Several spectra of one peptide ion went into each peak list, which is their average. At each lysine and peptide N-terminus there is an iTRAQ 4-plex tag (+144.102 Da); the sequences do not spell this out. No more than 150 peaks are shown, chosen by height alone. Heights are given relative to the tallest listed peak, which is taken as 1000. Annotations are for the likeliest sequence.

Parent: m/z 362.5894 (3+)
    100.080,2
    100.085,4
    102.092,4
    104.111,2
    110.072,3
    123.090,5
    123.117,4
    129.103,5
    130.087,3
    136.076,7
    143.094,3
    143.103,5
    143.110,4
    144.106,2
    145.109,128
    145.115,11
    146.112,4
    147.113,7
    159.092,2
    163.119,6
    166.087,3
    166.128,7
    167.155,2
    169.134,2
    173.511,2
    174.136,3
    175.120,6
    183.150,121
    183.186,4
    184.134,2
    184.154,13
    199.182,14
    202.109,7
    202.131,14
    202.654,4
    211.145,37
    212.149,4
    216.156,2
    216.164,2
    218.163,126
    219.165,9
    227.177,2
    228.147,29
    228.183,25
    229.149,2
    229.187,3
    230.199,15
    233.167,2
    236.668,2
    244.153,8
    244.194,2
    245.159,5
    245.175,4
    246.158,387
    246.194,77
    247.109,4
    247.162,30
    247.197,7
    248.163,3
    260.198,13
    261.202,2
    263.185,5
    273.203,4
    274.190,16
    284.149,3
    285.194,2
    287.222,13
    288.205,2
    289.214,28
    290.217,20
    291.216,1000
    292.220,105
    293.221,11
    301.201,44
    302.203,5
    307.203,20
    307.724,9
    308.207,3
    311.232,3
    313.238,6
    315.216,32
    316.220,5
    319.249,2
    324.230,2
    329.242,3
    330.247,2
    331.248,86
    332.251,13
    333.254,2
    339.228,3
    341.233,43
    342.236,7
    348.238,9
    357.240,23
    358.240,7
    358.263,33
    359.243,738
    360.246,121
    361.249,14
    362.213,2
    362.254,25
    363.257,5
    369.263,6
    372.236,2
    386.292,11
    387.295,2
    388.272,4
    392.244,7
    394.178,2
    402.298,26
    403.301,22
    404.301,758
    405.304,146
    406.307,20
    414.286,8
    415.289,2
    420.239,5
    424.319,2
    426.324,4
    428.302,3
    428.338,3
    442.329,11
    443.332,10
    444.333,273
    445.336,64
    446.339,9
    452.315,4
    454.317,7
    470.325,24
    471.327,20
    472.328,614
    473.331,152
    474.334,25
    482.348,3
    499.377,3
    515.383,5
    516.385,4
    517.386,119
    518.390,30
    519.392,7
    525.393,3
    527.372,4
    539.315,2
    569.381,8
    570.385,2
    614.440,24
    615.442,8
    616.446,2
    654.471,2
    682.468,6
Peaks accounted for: intact tag at 145.109, intact tag 13C at 146.112, int. LP-CO at 183.150, int. LP-CO 13C at 184.154, int. LL-CO at 199.182, y2++ at 202.654, int. LP at 211.145, int. LP 13C at 212.149, a1 at 218.163, a1 13C at 219.165, int. LL at 227.177, b1 at 246.158, b1 13C at 247.162, b1 13C2 at 248.163, y1-H2O at 273.203, y1-NH3 at 274.190, y1 at 291.216, y1 13C at 292.220, y1 13C2 at 293.221, y4++ at 307.724, int. LLP at 324.230, a2 at 331.248, a2 13C at 332.251, a2 13C2 at 333.254, b2-H2O at 341.233, b2-H2O 13C at 342.236, b2 at 359.243, b2 13C at 360.246, b2 13C2 at 361.249, y2-H2O at 386.292, y2-H2O 13C at 387.295, y2 at 404.301, y2 13C at 405.304, y2 13C2 at 406.307, a3 at 444.333, a3 13C at 445.336, a3 13C2 at 446.339, b3-H2O at 454.317, b3 at 472.328, b3 13C at 473.331, b3 13C2 at 474.334, y3-H2O at 499.377, y3 at 517.386, y3 13C at 518.390, y3 13C2 at 519.392, b4 at 569.381, b4 13C at 570.385, y4 at 614.440, y4 13C at 615.442, y4 13C2 at 616.446, a5 at 654.471, b5 at 682.468
Top hit: TLLPLLK
Probability: 0.99
Modifications: only the fixed ones
Theoretical neutral mass: 1084.7464 Da
Share of listed intensity explained: 87%
Stretches of unproven order: none

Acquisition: The sample was prepared from Plasmodium falciparum. Fragmentation by HCD.